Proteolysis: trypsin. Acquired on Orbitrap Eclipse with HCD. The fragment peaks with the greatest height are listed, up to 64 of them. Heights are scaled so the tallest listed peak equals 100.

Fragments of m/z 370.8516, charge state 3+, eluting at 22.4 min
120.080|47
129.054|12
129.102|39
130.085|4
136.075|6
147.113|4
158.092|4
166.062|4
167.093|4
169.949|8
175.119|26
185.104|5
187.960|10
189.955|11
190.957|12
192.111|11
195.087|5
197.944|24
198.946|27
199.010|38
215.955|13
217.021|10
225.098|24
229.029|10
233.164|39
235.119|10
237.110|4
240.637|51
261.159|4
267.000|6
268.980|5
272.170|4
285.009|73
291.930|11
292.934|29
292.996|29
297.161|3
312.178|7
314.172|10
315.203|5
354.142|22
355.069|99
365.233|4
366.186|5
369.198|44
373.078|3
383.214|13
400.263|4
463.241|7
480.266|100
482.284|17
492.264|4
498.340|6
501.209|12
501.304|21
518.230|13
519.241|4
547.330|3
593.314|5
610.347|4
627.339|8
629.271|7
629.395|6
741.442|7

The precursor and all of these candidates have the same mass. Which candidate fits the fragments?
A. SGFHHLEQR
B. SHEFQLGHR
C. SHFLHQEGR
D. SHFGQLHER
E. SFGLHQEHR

SHEFQLGHR, labeled B. b and y ions matched: 1 for A, 10 for B, 2 for C, 2 for D and 2 for E.

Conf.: 99%
Assigned peaks: 120.08 (imm F) | 158.09 (y1-NH3+) | 175.12 (y1+) | 185.10 (y3++) | 225.10 (b2+) | 297.16 (y5-NH3++) | 312.18 (y2+) | 354.14 (b3+) | 369.20 (y3+) | 482.28 (y4+) | 501.21 (b4+) | 593.31 (y5-NH3+) | 610.35 (y5+) | 629.27 (b5+)